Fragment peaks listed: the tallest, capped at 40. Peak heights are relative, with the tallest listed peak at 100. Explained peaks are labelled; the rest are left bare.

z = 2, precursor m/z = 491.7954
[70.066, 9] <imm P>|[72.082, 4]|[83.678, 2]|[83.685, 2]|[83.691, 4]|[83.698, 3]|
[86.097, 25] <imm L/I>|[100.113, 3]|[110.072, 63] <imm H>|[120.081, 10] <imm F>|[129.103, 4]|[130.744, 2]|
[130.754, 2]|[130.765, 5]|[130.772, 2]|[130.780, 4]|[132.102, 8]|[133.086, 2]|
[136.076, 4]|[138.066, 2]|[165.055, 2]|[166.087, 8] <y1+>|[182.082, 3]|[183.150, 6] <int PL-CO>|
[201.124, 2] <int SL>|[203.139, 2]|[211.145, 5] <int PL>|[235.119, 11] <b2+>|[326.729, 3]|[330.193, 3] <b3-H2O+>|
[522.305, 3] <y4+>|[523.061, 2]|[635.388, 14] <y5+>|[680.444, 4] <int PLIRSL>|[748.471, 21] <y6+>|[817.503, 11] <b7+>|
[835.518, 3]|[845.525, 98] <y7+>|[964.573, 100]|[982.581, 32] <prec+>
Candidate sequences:
  HPLIRSLF	0.75
  HPLLRSLF	0.25

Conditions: The sample was taken from Homo sapiens. Experimental condition: material: lung tumor tissue; clinical group: non-small cell lung carcinoma; extract: MHC class I immunoprecipitation (W6/32), eluted peptides. These are peptides measured without any protease digest. Data acquired on orbitrap.